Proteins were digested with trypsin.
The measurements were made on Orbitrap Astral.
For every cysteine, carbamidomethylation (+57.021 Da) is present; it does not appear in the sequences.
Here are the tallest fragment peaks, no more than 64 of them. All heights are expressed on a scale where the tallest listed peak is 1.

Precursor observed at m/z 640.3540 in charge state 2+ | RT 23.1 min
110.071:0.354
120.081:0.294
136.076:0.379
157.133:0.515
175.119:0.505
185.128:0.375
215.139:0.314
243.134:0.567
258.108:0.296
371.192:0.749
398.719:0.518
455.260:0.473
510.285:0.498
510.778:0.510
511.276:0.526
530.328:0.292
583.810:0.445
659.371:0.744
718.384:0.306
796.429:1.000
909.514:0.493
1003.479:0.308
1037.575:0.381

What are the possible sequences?
LEQLHELLER [near certain]

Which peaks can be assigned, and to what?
{"110.071": "Imm-H", "175.119": "y_1", "215.139": "a_2", "243.134": "b_2", "258.108": "internal-EQ", "371.192": "b_3", "398.719": "y_6 2+", "455.260": "y_7 2+", "510.285": "y_8-H2O 2+", "510.778": "y_8-NH3 2+", "511.276": "y_8-NH3 2+ 13C", "530.328": "y_4", "583.810": "y_9 2+", "659.371": "y_5", "796.429": "y_6", "909.514": "y_7", "1037.575": "y_8"}

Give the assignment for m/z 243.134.
The peak at m/z 243.134 comes from b_2, that is, the first 2 residues (LE), charge 1+.